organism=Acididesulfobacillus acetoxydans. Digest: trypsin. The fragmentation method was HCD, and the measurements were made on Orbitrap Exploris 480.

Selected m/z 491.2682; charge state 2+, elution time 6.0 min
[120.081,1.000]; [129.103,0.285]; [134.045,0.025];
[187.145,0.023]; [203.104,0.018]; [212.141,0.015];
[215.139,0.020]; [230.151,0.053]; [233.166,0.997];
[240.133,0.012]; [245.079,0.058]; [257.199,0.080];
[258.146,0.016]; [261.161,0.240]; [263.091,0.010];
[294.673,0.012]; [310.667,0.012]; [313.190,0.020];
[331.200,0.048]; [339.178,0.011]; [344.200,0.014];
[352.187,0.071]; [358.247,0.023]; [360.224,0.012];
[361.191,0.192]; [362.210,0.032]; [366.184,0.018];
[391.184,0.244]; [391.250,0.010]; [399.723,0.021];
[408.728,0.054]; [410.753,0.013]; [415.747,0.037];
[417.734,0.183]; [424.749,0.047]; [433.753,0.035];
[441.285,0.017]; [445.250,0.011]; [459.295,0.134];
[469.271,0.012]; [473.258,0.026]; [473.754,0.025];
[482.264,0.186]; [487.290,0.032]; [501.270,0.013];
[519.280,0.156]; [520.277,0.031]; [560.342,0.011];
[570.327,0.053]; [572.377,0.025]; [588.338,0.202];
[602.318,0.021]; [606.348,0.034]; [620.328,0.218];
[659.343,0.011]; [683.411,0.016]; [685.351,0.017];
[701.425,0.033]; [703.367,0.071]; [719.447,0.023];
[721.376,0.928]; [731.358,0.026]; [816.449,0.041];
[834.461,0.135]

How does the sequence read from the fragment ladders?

Precursor at m/z 491.2682 and 2+, hence neutral mass 980.522 Da.

The y series is read from the C-terminus and starts from water plus a proton (19.018):
y1 134.045: +115.027 = D
y2 263.091: +129.046 = E
y3 391.184: +128.093 = K
y4 519.280: +128.096 = K
y5 620.328: +101.048 = T
y6 721.376: +101.048 = T
y7 834.461: +113.085 = L/I
Remaining mass between the last y ion and MH+: 147.07 = F

b ladder (N-terminus first), start = proton (1.007):
b2 261.161: +260.154 = maybe F + L/I; order not shown
b3 362.210: +101.049 = T
b 719.447: +357.237 = an open gap
Remaining mass between the last b ion and MH+ - H2O: 244.07 = maybe D + E, or M(+15.99) + P; order not shown

It matches FLTTKKED, which is 980.518 Da by calculation. Caveat: nothing in these steps tells L from I.

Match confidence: very high, 99%
Explained peaks: y_1 134.05; y_2 263.09; y_3 391.18; y_4 519.28; y_5 620.33; y_5^2 310.67; y_6 721.38; y_6^2 361.19; y_7 834.46; y_7^2 417.73; b_2 261.16; b_3 362.21; b_6 719.45; b_6^2 360.22; b_7^2 424.75; y_2-18 245.08; y_4-18 501.27; y_5-18 602.32; y_6-18 703.37; y_6-18^2 352.19; y_7-18 816.45; y_7-18^2 408.73; b_3-18 344.20; b_4-18 445.25; b_7-18^2 415.75; a_2 233.17; parent-18^2 482.26; int LT-28 187.15; int TT 203.10; int TK-18 212.14; int LT 215.14; int TK 230.15; int KE-18 240.13; int KK 257.20; int KE 258.15; int TTK-18 313.19; int TTK 331.20; int TKK 358.25; int TTKK 459.30; int TKKE 487.29; imm. F 120.08